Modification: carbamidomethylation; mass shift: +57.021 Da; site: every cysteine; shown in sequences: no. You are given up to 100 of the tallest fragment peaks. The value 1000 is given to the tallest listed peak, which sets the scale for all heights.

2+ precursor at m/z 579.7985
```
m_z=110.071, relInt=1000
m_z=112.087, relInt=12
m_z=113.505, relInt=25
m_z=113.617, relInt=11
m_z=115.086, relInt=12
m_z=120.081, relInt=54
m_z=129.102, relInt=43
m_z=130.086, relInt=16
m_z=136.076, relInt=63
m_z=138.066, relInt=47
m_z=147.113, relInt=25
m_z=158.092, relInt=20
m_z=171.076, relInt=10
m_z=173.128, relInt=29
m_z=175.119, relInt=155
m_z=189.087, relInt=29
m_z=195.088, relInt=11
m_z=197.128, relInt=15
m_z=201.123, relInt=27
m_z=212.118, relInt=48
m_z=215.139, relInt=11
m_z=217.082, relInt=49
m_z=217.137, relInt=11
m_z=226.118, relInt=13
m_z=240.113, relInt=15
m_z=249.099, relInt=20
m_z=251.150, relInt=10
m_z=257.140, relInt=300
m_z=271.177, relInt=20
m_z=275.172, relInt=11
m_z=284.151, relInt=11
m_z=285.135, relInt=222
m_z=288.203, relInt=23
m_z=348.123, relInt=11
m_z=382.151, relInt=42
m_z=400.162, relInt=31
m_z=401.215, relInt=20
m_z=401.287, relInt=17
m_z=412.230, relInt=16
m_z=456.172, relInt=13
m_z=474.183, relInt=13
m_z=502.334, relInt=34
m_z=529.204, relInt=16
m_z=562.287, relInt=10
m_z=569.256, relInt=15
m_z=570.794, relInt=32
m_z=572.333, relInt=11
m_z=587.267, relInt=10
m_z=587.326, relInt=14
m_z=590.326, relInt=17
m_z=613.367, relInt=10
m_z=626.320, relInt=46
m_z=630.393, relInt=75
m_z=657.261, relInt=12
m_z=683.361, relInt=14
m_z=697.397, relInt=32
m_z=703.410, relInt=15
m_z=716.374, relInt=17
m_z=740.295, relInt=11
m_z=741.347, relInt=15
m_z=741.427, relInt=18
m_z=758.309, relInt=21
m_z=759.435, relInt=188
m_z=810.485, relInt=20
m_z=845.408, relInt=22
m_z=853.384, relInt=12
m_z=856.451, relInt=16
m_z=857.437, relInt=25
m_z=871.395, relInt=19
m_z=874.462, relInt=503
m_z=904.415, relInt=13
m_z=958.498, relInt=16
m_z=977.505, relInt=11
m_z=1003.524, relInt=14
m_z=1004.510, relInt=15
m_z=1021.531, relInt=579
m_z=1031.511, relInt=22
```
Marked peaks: 110.071 H immonium, 112.087 R-NH3 immonium, 120.081 F immonium, 158.092 y1-NH3, 175.119 y1, 197.128 internal TL-H2O, 215.139 internal TL, 257.140 a2, 271.177 y2-NH3, 285.135 b2, 288.203 y2, 382.151 b3-H2O, 400.162 b3, 401.287 y3, 474.183 internal DEQT, 502.334 y4, 529.204 b4, 570.794 prec-H2O^2, 613.367 y5-NH3, 630.393 y5, 657.261 b5, 740.295 b6-H2O, 741.427 y6-H2O, 758.309 b6, 759.435 y6, 853.384 b7-H2O, 856.451 y7-H2O, 857.437 y7-NH3, 871.395 b7, 874.462 y7, 1003.524 y8-H2O, 1004.510 y8-NH3, 1021.531 y8
Sequences that fit: {"HFDEQTLLR": "99%"}
Modifications: none
Elemental formula: C51H79N15O16
Precursor error: -0.4 ppm
Matched intensity: 79%
Bond coverage: 8 of 8
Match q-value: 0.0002
Observed mass: 1157.582 Da

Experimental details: Proteolysis was carried out with trypsin. These are HCD spectra acquired on Orbitrap Exploris 480.